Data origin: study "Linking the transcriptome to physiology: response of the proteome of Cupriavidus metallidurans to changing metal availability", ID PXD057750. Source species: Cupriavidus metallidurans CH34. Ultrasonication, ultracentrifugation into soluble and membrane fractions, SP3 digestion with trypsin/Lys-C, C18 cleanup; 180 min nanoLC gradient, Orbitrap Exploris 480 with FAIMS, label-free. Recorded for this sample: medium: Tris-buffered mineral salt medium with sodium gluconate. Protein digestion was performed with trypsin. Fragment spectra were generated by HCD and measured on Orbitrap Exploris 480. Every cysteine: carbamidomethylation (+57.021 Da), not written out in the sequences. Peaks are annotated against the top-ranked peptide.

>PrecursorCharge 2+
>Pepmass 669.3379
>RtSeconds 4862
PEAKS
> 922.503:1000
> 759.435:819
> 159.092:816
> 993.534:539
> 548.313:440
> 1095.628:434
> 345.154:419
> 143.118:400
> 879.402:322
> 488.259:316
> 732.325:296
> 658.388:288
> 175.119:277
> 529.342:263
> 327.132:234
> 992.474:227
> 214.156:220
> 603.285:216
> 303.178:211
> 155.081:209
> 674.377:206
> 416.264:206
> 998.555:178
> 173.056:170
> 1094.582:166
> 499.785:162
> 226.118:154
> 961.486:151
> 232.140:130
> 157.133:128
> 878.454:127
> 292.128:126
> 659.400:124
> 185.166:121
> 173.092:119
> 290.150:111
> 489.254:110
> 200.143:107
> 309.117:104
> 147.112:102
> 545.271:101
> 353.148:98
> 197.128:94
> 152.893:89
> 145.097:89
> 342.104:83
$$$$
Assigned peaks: y1 at 175.119, y2 at 232.140, y3 at 303.178, y4 at 416.264, y5 at 529.342, y6 at 658.388, y7 at 759.435, y8 at 922.503, y9 at 993.534, y10 at 1094.582, b2 at 173.056, b4-H2O at 327.132, int. AT-CO at 145.097, int. AT-H2O at 155.081, int. AT at 173.092
Leading candidate: GDATAYTELLAGR
Estimated confidence: 0.99
Competing matches: none
Formula: C57H92N16O21
Calculated mass: 1336.6623 Da
Protein: Extra-cytoplasmic solute receptor protein (bug, Q1LGD8)